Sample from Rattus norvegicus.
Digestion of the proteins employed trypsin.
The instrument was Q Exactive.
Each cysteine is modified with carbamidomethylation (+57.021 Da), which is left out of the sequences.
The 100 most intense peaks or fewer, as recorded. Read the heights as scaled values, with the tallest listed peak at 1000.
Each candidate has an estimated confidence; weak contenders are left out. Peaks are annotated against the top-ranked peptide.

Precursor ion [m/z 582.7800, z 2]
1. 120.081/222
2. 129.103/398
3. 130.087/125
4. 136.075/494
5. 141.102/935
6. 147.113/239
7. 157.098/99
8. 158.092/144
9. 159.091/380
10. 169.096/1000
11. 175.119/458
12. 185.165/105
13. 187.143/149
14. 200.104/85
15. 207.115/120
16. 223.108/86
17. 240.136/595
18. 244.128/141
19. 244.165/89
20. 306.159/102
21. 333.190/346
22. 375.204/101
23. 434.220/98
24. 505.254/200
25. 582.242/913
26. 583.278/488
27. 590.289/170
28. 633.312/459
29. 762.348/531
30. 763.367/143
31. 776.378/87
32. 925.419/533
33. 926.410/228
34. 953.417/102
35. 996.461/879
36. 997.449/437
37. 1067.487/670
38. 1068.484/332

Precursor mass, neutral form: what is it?
Evaluating 2 × (m/z − 1.00728) gives 1163.545 Da.

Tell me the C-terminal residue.
R (arginine).

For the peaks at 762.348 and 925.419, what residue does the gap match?
The spacing comes out at 163.071. That corresponds to tyrosine (Y), residue mass 163.063.

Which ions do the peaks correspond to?
175.119 is y1, 306.159 is y2, 434.220 is y3, 505.254 is y4, 633.312 is y5, 762.348 is y6, 925.419 is y7, 996.461 is y8, 1067.487 is y9, 169.096 is b2, 240.136 is b3, 158.092 is y1-NH3, 141.102 is a2, 200.104 is internal-QA, 136.075 is Y immonium, 1068.484 is y9+i

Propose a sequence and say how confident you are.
{"PAAYEQAQMR": "confident"}